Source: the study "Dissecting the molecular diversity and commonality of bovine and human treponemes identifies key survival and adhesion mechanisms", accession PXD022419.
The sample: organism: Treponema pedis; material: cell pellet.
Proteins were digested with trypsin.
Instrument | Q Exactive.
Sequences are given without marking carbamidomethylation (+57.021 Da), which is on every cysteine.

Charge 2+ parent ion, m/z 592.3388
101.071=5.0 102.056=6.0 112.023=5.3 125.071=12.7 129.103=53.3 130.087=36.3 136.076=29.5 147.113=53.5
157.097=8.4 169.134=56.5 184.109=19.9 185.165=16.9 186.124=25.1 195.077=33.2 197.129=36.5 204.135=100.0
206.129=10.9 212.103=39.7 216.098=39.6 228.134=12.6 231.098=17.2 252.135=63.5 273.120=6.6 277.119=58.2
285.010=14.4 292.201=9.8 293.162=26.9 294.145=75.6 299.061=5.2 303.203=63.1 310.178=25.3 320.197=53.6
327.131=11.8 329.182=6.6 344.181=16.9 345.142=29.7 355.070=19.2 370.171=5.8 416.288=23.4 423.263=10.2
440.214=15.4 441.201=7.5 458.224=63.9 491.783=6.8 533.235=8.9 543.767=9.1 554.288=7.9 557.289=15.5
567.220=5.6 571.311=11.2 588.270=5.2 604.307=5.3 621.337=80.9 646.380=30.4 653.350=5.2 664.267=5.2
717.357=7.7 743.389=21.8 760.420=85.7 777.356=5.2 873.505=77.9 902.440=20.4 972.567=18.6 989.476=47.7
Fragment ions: 147.11 y1 | 204.14 y2 | 303.20 y3 | 416.29 y4 | 646.38 y6 | 760.42 y7 | 873.51 y8 | 972.57 y9 | 212.10 b2 | 129.10 y1-18 | 130.09 y1-17 | 186.12 y2-18 | 743.39 y7-17 | 195.08 b2-17 | 293.16 b3-18 | 294.15 b3-17 | 621.34 b6-18 | 184.11 a2 | 157.10 internal VG | 169.13 internal PV-28 | 197.13 internal PV | 216.10 internal NT | 228.13 internal IN | 231.10 internal TE | 327.13 internal NTE-18 | 329.18 internal INT | 344.18 internal TEI | 345.14 internal NTE | 458.22 internal INTE | 102.06 E immonium
Interpretation: NPVINTEIVGK (almost certain)
Modified residues: none
Molecular formula: C52H90N14O17
Share of listed intensity explained: 68%
Source protein: Glycine reductase complex protein GrdC (grdC, S6A7X5)
Residues: 324-334
Observed mass: 1182.663 Da
Residues the ladder does not order: N1-P2, T6-E7